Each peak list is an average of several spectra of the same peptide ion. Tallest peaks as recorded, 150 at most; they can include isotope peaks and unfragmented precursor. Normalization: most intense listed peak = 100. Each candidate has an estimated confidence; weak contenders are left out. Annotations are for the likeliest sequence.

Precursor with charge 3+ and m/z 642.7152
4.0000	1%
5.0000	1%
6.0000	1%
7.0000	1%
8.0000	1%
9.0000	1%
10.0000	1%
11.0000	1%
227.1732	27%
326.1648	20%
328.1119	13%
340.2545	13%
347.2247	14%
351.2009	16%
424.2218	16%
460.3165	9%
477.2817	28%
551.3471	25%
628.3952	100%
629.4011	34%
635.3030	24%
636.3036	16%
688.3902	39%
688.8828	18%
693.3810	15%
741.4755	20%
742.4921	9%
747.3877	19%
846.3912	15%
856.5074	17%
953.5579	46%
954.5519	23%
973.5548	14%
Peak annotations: y3 +SIK 347.2247, y4 +I 460.3165, y6 +PA 628.3952, y7 +L 741.4755, y8 +D 856.5074, y9 +P 953.5579, y9 2+ 477.2817, y13 2+ 688.3902, b2 +LL 227.1732, b3 +L 340.2545, b5 +PN 551.3471, b9 973.5548, int(PID) 326.1648, int(DPD) 328.1119, int(PPIDPD) 635.3030, y6 13C 629.4011, int(PPIDPD) 13C 636.3036, y13 2+ 13C 688.8828, y9 13C 954.5519
Peptide call: LLLPNPPIDPDLPAISIK
Assignment confidence: 99%
Cleavages seen: 9 of 17

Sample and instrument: organism=Zea mays. Fragmentation method: CID.